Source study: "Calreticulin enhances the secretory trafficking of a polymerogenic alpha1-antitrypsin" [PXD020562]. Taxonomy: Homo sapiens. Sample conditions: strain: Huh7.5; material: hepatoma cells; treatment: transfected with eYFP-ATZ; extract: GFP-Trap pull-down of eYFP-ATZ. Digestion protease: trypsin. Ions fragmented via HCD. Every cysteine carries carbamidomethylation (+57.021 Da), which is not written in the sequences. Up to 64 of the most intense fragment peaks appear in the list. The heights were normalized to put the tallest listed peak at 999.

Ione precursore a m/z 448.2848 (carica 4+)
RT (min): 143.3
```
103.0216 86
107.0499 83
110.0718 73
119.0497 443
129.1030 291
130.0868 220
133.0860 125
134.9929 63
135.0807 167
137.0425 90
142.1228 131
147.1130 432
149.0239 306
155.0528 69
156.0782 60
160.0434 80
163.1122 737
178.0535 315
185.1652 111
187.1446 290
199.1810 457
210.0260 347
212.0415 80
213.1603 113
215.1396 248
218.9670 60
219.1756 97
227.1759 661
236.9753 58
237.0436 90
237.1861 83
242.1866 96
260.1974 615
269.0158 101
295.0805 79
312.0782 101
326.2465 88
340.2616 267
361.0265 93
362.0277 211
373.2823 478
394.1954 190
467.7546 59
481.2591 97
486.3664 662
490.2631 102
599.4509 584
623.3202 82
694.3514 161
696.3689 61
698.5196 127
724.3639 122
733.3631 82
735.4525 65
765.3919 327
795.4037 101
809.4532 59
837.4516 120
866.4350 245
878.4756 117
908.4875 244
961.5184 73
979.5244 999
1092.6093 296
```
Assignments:
- y1 +K, 147.1130
- y2 +L, 260.1974
- y3 +L, 373.2823
- y3++, 187.1446
- y4 +L, 486.3664
- y5 +I, 599.4509
- y6 +V, 698.5196
- b2 +LT, 215.1396
- b7, 724.3639
- b8 +L, 837.4516
- b9 +A, 908.4875
- b10 +A, 979.5244
- b10++, 490.2631
- b11 +I, 1092.6093
- y1-H2O, 129.1030
- y1-NH3, 130.0868
- y2-H2O, 242.1866
- b10-H2O, 961.5184
- b10-H2O++, 481.2591
- a7, 696.3689
- a8, 809.4532
- internal-IV-CO, 185.1652
- internal-IL-CO, 199.1810
- internal-IV, 213.1603
- internal-IL, 227.1759
- internal-IVI, 326.2465
- internal-ILL, 340.2616
- H immonium, 110.0718
Candidates:
1. LTGDLSHLAAIVILLLK (prob. 99%)
Calculated monoisotopic mass: 1789.1077 Da; Share of listed intensity explained: 59%; Order taken from the database: L1-T2, G3-H7